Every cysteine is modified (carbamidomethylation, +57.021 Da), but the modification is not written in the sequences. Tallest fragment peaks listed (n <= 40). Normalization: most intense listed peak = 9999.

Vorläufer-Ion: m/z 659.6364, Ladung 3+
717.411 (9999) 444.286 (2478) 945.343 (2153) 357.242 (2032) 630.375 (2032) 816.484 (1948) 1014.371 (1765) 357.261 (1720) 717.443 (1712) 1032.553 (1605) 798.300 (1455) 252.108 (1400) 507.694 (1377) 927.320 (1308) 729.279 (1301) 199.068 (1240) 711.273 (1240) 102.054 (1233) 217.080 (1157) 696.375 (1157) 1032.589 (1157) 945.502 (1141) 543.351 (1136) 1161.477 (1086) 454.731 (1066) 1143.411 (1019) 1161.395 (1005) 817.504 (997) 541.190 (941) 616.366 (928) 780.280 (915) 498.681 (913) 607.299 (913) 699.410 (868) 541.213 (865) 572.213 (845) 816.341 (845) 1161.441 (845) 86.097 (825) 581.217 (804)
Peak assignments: 444.286 [y4] | 543.351 [y5 +V] | 630.375 [y6 +S] | 717.411 [y7 +S] | 816.484 [y8 +V] | 1032.553 [y10 +SE] | 252.108 [b2 +NH] | 541.190 [b5 +SDS] | 729.279 [b7 +ST] | 945.343 [b9 +SE] | 1161.441 [b11 +SE] | 581.217 [b11^2] | 699.410 [y7-18] | 711.273 [b7-18] | 798.300 [b8-18] | 1014.371 [b10-18] | 507.694 [b10-18^2] | 1143.411 [b11-18] | 572.213 [b11-18^2] | 217.080 [int(SE)] | 86.097 [Imm-L/I] | 102.054 [Imm-E]
Sequences that fit:
#1 NHSDSSTSESEVSSVSPLK, probability 99%
Modifications: none
Formula: C79H129N23O36
Calculated mass: 1975.8971 Da
Precursor mass error: -4.9 ppm
Intensity explained: 65%
Backbone bonds with an ion: 9 of 18
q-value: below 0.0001
Protein match: Serine/threonine-protein phosphatase 4 regulatory subunit 2 (PPP4R2, Q9NY27)
Organism: Homo sapiens
Precursor neutral mass: 1975.887 Da
Order taken from the database: N1-H2, S3-S5, S6-T7, S8-E9, S10-E11, S16-K19

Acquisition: The sample comes from Homo sapiens. Sample conditions: material: induced pluripotent stem cells; strain: 32R1-P32. Proteolysis: trypsin. The spectra were recorded on TripleTOF 5600.